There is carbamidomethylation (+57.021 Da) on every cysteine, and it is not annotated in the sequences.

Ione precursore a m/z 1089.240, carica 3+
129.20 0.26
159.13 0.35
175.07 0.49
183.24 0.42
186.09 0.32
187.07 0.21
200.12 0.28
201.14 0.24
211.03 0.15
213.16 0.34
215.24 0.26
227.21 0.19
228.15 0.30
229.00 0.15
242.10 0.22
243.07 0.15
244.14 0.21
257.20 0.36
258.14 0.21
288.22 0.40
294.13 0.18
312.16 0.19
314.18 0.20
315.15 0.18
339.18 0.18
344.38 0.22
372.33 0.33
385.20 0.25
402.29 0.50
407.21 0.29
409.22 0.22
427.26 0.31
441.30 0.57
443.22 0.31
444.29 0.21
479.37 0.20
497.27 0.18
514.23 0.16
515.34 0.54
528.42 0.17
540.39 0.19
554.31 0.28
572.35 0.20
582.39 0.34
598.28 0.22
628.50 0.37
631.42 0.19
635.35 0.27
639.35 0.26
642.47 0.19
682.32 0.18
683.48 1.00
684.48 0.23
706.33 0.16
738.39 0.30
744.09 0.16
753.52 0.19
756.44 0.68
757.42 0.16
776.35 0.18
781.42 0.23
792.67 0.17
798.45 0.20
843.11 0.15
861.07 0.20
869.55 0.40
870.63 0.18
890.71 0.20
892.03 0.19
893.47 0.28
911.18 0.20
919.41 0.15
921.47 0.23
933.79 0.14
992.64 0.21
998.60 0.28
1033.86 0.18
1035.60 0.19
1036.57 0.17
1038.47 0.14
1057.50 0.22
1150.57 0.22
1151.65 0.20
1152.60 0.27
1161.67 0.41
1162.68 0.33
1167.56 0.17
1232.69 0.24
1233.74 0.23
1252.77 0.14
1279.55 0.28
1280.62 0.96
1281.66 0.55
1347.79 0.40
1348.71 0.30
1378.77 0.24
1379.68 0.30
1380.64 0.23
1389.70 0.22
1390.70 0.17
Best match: SRQPITPLTDGNPDIDVVDAYEIQLINIR
Confidence: 99%
Calculated monoisotopic mass: 3264.6990 Da | Explained intensity: 39% | Bond coverage: 18 of 28 | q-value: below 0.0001 | Neutral mass: 3264.698 Da | Residues the ladder does not order: S1-R2, P4-I5, P7-L8, T9-N12, P13-D16
Annotation: 175.07 y1 | 227.21 b2-NH3 | 244.14 b2 | 288.22 y2 | 372.33 b3 | 385.20 y3-NH3 | 402.29 y3 | 515.34 y4 | 582.39 b5 | 628.50 y5 | 683.48 b6 | 684.48 b6 M+1 | 756.44 y6 | 757.42 y6 M+1 | 861.07 b16++ | 869.55 y7 | 870.63 y7 M+1 | 893.47 b8 | 998.60 y8 | 1161.67 y9 | 1162.68 y9 M+1 | 1232.69 y10 | 1233.74 y10 M+1 | 1280.62 b12 | 1281.66 b12 M+1 | 1347.79 y11 | 1348.71 y11 M+1

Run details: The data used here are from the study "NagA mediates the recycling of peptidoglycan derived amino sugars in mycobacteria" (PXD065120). Derived from Mycolicibacterium smegmatis. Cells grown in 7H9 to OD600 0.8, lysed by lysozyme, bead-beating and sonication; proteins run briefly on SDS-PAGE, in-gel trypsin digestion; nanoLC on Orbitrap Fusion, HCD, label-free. The sample: material: whole cells; medium: Middlebrook 7H9; time: mid-exponential phase (OD600 0.8); genotype: nagA deletion mutant. Protein cleavage by trypsin. Which instrument? Orbitrap Fusion. The fragment scans are low resolution (about ±0.5 m/z).